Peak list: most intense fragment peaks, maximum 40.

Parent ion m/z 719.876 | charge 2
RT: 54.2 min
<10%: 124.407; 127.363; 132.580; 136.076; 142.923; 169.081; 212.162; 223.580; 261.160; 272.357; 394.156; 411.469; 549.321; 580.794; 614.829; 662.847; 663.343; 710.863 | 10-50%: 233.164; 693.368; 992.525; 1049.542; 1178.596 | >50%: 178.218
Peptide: LFEGGK[GG]GSVFQR
Match probability: 0.99
Molecular formula: C64H99N19O19
Calculated mass: 1437.7365 Da
Share of listed intensity explained: 39%
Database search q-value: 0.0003
Protein: Rap1 GTPase-GDP dissociation stimulator 1 (RAP1GDS1, P52306)
Protein's organism: Homo sapiens
Ion assignments:
m/z 693.368: y6
m/z 1049.542: y9
m/z 1178.596: y10
m/z 992.525: y8
m/z 233.164: a2
m/z 663.343: y11++
m/z 261.160: b2
m/z 580.794: y10-H2O++
m/z 710.863: parent-H2O++
m/z 549.321: y4

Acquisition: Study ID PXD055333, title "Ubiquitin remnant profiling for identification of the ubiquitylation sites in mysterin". Species: Homo sapiens. HEK293T lysates trypsin-digested; K-ε-GG ubiquitin remnant peptides enriched (PTMScan kit); EASY-nLC 1200 C18 120-min gradient; Orbitrap Fusion Lumos DDA, HCD 30%. Peptides were produced with trypsin as the protease. Spectra from Orbitrap Fusion Lumos, fragmentation method HCD.